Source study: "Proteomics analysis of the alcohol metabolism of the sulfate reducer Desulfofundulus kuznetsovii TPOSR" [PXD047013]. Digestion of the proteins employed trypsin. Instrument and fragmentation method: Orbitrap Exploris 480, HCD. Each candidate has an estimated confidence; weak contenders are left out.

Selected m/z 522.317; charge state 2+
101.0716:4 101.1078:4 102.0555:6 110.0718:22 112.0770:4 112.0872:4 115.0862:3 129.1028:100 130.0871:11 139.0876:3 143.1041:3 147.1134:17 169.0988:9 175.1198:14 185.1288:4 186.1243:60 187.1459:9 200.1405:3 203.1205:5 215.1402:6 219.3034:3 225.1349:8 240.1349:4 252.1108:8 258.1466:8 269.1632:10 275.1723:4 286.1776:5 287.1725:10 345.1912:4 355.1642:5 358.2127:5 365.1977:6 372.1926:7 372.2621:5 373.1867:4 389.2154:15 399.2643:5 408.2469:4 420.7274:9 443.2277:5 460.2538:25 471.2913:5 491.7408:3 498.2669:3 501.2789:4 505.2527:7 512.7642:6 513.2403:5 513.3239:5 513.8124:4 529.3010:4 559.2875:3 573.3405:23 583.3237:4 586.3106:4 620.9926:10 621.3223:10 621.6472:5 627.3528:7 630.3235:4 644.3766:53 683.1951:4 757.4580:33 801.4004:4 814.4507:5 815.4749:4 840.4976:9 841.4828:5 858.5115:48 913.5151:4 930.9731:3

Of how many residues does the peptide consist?
Its length is 10 residues.

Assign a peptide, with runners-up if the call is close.
GKTIAIANQK
ID confidence: secure, 99%

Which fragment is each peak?
147.1134 y1 | 275.1723 y2 | 389.2154 y3 | 460.2538 y4 | 573.3405 y5 | 644.3766 y6 | 757.4580 y7 | 858.5115 y8 | 186.1243 b2 | 287.1725 b3 | 471.2913 b5 | 129.1028 y1-H2O | 130.0871 y1-NH3 | 258.1466 y2-NH3 | 372.1926 y3-NH3 | 443.2277 y4-NH3 | 627.3528 y6-NH3 | 840.4976 y8-H2O | 841.4828 y8-NH3 | 169.0988 b2-NH3 | 269.1632 b3-H2O | 185.1288 int IA | 187.1459 int TI-CO | 215.1402 int TI | 286.1776 int TIA | 399.2643 int TIAI | 101.0716 immonium Q | 101.1078 immonium K

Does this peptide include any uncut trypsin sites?
Count: 1. Location: after K2.

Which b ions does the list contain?
b2, b3 and b5.